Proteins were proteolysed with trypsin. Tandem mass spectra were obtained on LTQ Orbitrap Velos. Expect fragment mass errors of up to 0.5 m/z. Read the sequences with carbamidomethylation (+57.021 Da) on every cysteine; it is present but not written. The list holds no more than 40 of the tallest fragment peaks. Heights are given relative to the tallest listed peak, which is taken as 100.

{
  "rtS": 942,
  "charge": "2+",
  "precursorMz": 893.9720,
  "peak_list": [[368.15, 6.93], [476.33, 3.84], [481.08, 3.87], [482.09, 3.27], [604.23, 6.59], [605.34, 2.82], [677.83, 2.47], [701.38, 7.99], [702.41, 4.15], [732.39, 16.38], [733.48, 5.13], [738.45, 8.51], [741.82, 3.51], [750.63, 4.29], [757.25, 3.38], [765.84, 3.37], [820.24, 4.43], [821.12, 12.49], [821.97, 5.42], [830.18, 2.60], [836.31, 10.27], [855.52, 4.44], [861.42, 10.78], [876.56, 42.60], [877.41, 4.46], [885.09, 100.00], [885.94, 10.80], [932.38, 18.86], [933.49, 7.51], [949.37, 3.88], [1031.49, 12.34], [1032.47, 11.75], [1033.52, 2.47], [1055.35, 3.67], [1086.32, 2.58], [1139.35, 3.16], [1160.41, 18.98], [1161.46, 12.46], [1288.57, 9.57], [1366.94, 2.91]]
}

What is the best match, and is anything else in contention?
EQQLKEVAEKQEATR (0.99)

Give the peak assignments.
368.15 [b3-H2O]; 476.33 [y4]; 481.08 [b4-H2O]; 604.23 [y5]; 605.34 [y5 iso1]; 701.38 [y12²⁺]; 732.39 [y6]; 733.48 [y6 iso1]; 738.45 [b6-H2O]; 855.52 [b7]; 861.42 [y7]; 885.09 [precursor-H2O²⁺]; 932.38 [y8]; 933.49 [y8 iso1]; 1031.49 [y9]; 1055.35 [b9]; 1160.41 [y10]; 1161.46 [y10 iso1]; 1288.57 [y11]

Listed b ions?
b7 and b9.